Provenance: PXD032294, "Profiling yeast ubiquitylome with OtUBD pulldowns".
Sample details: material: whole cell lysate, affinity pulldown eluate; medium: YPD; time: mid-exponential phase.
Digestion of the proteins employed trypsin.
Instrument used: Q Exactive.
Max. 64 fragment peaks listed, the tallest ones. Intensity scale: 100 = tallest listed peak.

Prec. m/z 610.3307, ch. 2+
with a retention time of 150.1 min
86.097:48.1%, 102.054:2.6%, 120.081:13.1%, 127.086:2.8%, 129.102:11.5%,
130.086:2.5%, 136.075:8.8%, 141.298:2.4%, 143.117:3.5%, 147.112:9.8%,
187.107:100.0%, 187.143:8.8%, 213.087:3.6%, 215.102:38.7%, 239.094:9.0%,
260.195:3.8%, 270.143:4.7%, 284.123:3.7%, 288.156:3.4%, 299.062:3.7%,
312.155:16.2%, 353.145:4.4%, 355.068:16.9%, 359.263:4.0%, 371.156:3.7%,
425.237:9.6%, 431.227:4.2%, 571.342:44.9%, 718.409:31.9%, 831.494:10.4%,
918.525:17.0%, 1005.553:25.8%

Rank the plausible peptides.
DVSSLFPDVLK (prob. 0.99)

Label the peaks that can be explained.
86.097 -> immonium L/I, 120.081 -> immonium F, 129.102 -> y1-H2O, 130.086 -> y1-NH3, 147.112 -> y1, 187.107 -> a2, 213.087 -> internal PD, 215.102 -> b2, 260.195 -> y2, 270.143 -> internal SSL-H2O, 284.123 -> b3-H2O, 288.156 -> internal SSL, 312.155 -> internal PDV, 359.263 -> y3, 371.156 -> b4-H2O, 425.237 -> internal PDVL, 571.342 -> y5, 718.409 -> y6, 831.494 -> y7, 918.525 -> y8, 1005.553 -> y9

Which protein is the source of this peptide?
AP-1 complex subunit beta-1 (APL2, P36000), residues 59 to 69.

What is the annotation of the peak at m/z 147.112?
For m/z 147.112, the assignment is y1: the last residue (K), charge 1+.

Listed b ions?
b2.